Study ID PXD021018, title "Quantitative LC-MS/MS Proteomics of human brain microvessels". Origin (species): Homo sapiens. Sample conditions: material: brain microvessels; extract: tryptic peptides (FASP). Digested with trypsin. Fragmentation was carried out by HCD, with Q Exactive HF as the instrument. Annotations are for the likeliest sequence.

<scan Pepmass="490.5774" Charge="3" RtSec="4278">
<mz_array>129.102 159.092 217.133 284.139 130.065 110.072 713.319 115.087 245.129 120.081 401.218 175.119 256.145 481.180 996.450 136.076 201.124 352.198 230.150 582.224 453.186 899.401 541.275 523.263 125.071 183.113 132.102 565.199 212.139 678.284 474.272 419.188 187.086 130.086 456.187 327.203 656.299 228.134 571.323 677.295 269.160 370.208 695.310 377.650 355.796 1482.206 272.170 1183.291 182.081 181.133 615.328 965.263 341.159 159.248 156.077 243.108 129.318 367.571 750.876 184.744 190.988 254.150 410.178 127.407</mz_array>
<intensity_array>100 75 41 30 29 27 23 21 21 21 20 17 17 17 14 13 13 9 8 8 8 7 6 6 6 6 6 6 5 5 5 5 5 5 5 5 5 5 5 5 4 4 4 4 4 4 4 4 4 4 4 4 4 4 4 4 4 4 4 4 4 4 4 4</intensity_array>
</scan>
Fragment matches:
159.09 imm. W
110.07 imm. H
713.32 y7
120.08 imm. F
996.45 y9
352.20 y3-H2O
230.15 b2
899.40 y8
541.28 y5
523.26 y5-H2O
132.10 y1
212.14 b2-H2O
474.27 b4
456.19 int PWGD
327.20 b3
656.30 y6
571.32 b5
370.21 y3
695.31 y7-H2O
341.16 int PWG
410.18 int GNHT
Best match: TKPFPWGDGNHTL (confidence 99%)
PTMs: none; Molecular formula: C68H96N18O19; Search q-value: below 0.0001; Cleavage: one end was not made by the enzyme; Residues whose order the peaks leave open: T1-K2, G9-N10, H11-T12